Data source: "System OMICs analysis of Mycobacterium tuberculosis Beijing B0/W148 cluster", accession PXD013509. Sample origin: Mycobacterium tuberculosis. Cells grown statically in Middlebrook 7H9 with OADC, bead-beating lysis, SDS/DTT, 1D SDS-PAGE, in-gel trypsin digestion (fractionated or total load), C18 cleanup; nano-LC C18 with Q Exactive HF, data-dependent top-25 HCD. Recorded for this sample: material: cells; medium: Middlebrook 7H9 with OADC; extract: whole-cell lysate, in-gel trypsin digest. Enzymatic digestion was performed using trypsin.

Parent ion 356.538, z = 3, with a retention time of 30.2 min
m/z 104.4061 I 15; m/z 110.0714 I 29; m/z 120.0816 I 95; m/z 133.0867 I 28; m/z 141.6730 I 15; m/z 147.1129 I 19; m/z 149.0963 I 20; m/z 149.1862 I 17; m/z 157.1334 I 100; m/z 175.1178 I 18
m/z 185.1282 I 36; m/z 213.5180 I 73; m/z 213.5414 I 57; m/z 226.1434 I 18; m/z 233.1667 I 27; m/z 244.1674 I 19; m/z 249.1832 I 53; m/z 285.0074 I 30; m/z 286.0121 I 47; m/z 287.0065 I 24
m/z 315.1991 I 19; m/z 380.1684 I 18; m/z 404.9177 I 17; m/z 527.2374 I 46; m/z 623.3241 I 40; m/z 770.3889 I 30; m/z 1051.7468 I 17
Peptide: IALFGNHAPK
Conf.: 99%
Next best: none
Backbone bonds with an ion: 6 of 9
From protein: Peptidyl-prolyl cis-trans isomerase A (ppiA, P9WHW3)
Precursor neutral mass: 1066.592 Da
Peak assignments: 110.0714 [imm H] | 120.0816 [imm F] | 147.1129 [y1] | 157.1334 [a2] | 185.1282 [b2] | 244.1674 [y2] | 315.1991 [y3] | 380.1684 [internal GNHA] | 623.3241 [y6] | 770.3889 [y7]